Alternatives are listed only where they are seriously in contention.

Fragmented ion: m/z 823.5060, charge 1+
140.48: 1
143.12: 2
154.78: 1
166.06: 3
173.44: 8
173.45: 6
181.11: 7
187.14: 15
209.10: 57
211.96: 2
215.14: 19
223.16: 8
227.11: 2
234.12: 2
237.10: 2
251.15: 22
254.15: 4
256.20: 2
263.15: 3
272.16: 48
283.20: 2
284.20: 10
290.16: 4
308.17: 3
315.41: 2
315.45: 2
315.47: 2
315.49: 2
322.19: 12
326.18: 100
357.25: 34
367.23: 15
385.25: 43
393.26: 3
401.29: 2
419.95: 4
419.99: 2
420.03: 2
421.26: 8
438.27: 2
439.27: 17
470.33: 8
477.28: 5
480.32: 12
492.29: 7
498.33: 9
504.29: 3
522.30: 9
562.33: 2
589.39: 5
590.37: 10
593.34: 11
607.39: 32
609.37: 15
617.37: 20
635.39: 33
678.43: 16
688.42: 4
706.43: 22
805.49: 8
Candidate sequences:
1) TIGLIHAV (very strong)
Modifications: none | Molecular formula: C38H66N10O10 | Precursor mass error: +2.9 ppm | Share of listed intensity explained: 83% | Protein match: Ubiquitin carboxyl-terminal hydrolase isozyme L1 (UCHL1, P09936) | Protein positions: 92-99 | Protein's organism: Homo sapiens | Observed mass: 822.499 Da
Fragment assignments: 326.18 (y3), 439.27 (y4), 609.37 (y6), 215.14 (b2), 272.16 (b3), 385.25 (b4), 498.33 (b5), 635.39 (b6), 706.43 (b7), 308.17 (y3-H2O), 421.26 (y4-H2O), 367.23 (b4-H2O), 480.32 (b5-H2O), 617.37 (b6-H2O), 688.42 (b7-H2O), 187.14 (a2), 357.25 (a4), 470.33 (a5), 607.39 (a6), 678.43 (a7), 805.49 (prec-H2O), 181.11 (internal HA-CO), 209.10 (internal HA), 223.16 (internal IH-CO), 251.15 (internal IH), 284.20 (internal IGL), 322.19 (internal IHA)

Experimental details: Taxon: Homo sapiens. Protease: none. What were the spectra measured on? Orbitrap Fusion.